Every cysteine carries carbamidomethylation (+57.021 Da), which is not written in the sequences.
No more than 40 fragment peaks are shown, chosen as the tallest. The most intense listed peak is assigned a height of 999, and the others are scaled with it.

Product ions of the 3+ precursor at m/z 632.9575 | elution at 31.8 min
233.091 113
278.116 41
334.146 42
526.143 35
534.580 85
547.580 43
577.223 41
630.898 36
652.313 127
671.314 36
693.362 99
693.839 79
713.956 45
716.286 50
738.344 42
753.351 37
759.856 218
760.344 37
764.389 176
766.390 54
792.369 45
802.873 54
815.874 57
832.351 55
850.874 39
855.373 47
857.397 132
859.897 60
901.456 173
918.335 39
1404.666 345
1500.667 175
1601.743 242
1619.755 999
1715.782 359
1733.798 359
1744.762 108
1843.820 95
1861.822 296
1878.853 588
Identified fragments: 278.12: b_2, 577.22: b_5-NH3, 652.31: y_12²⁺, 693.36: y_7, 759.86: y_14²⁺, 901.46: y_9, 1404.67: y_13, 1601.74: y_15-H2O, 1619.76: y_15, 1715.78: y_16-H2O, 1733.80: y_16
Candidate: YNTNTCELHASSIGMAK [99%]
Elemental formula: C78H125N23O28S2
Calculated monoisotopic mass: 1895.8506 Da
Precursor mass error: +0.0 ppm
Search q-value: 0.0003
Neutral mass: 1895.851 Da

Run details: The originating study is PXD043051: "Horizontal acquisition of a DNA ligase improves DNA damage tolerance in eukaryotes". Material from Adineta vaga was analysed. Enzymatic digestion was performed using trypsin. Spectra from timsTOF Pro.